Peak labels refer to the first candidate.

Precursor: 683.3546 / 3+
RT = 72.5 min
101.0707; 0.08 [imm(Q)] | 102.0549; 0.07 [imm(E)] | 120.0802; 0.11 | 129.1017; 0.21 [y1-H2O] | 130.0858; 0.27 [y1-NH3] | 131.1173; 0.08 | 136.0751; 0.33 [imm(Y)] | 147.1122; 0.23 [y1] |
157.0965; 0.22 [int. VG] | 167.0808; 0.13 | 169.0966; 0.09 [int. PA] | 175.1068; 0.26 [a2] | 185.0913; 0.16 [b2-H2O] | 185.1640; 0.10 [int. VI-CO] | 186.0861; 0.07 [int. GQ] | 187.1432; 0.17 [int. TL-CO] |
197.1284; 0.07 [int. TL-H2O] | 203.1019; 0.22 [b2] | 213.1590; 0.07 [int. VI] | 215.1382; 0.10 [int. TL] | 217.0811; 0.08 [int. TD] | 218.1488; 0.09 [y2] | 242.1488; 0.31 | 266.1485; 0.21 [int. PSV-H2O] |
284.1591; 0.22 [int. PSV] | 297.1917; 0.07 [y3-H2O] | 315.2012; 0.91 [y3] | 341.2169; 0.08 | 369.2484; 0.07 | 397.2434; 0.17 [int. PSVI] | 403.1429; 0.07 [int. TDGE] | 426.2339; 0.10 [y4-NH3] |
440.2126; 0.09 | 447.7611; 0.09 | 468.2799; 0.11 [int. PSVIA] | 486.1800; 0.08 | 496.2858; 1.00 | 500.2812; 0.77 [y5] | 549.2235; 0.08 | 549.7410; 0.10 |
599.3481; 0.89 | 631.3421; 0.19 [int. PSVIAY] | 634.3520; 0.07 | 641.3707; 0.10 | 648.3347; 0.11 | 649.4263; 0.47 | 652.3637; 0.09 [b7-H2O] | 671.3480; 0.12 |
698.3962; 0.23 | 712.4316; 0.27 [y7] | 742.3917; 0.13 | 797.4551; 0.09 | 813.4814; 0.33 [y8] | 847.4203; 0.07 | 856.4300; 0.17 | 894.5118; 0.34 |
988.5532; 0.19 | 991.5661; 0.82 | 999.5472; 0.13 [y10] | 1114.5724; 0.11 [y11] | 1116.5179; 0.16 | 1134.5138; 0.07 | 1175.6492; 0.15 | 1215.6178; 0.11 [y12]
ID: TTPSVIAYTDGETLVGQPAK
Conf.: 99%
Monoisotopic mass: 2047.0474 Da | Mass error: -2.6 ppm | Matched intensity: 51% | Measured neutral mass: 2047.042 Da | Order taken from the database: P3-Y8, G11-E12, L14-V15, G16-Q17

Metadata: The sample material stems from Vibrio cholerae O1 biovar El Tor str. N16961. Sample details: material: cell lysate immunoprecipitate; genotype: wild type with empty vector control; treatment: anti-FLAG pull-down; medium: LB; time: mid-log phase. Peptides were produced with trypsin as the protease. The mass spectrometer used was Q Exactive Plus, with HCD as the fragmentation method.